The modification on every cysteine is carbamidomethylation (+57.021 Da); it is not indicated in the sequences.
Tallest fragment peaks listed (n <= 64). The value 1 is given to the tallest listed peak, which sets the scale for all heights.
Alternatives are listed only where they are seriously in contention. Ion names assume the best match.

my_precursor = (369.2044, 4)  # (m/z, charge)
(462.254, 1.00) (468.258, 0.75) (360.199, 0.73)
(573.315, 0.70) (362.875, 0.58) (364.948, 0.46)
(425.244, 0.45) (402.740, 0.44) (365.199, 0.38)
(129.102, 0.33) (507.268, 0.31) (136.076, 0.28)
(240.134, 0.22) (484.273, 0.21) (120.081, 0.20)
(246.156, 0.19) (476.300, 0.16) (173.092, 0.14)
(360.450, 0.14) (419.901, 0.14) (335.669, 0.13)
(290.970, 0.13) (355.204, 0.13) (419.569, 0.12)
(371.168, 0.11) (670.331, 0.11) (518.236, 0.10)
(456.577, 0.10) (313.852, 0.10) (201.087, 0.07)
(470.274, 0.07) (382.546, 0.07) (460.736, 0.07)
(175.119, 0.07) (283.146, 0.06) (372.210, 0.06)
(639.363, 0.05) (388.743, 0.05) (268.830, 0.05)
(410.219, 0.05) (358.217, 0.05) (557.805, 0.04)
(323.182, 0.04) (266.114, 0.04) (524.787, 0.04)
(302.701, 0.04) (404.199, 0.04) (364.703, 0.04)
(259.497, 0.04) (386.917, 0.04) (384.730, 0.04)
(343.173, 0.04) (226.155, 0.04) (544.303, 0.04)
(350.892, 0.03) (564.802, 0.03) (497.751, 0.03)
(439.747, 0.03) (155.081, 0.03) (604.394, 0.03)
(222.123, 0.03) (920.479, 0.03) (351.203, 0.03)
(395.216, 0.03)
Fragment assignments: 175.119 y(1); 246.156 y(2); 360.199 y(3); 507.268 y(4); 670.331 y(5); 335.669 y(5)(2+); 404.199 y(6)(2+); 920.479 y(7); 460.736 y(7)(2+); 524.787 y(8)(2+); 573.315 y(9)(2+); 382.546 y(9)(3+); 425.244 y(10)(3+); 468.258 y(11)(3+); 201.087 b(2); 402.740 b(7)(2+); 268.830 b(7)(3+); 484.273 b(8)(2+); 323.182 b(8)(3+); 557.805 b(9)(2+); 372.210 b(9)(3+); 410.219 b(10)(3+); 343.173 y(3)-NH3; 564.802 y(9)-NH3(2+); 173.092 a(2); 364.703 prec-H2O(4+); 364.948 prec-NH3(4+); 226.155 internal-KP; 476.300 internal-PKLH; 639.363 internal-PKLHY; 120.081 immonium F; 136.076 immonium Y; 365.199 prec-NH3(4+) iso1
Possible identities: {"AEKPKLHYFNAR": 0.99}
Molecular formula: C68H104N20O17 | Theoretical neutral mass: 1472.7888 Da | Explained intensity: 62% | Bond coverage: 11 of 11 | Order not fixed by the main ion series: none

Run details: The sample: run type: standard. Peptide fragmentation: HCD. The peptides are synthetic standards.